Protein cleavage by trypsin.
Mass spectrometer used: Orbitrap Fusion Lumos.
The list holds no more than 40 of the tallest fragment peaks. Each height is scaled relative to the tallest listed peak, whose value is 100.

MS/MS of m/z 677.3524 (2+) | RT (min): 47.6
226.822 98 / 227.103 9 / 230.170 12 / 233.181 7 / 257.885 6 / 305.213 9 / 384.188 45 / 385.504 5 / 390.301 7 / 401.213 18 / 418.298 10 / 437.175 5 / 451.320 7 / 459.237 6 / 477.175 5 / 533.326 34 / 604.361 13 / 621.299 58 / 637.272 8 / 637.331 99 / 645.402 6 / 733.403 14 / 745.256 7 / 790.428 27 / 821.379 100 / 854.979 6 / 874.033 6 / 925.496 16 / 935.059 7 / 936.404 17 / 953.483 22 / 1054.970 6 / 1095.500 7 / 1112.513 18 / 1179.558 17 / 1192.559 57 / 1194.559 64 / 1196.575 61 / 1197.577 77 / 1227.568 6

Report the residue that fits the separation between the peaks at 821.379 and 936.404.
The gap is 115.025, which matches aspartate (D), residue mass 115.027.

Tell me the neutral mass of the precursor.
A neutral mass of 1352.690 Da follows from (m/z − 1.00728) × 2.

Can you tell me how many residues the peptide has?
It contains 9 residues.

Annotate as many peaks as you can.
401.21 → y3
621.30 → y5
821.38 → y7
936.40 → y8
418.30 → b1
533.33 → b2
604.36 → b3
733.40 → b4
790.43 → b5
953.48 → b6
384.19 → y3-17
390.30 → a1
925.50 → a6
305.21 → tag ion

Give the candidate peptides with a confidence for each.
[TMTpro]-LDAEGYPER
Confidence: almost certain, 99%

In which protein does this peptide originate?
Uncharacterized protein (Bd2746, Q6MJM7), residues 157 to 165.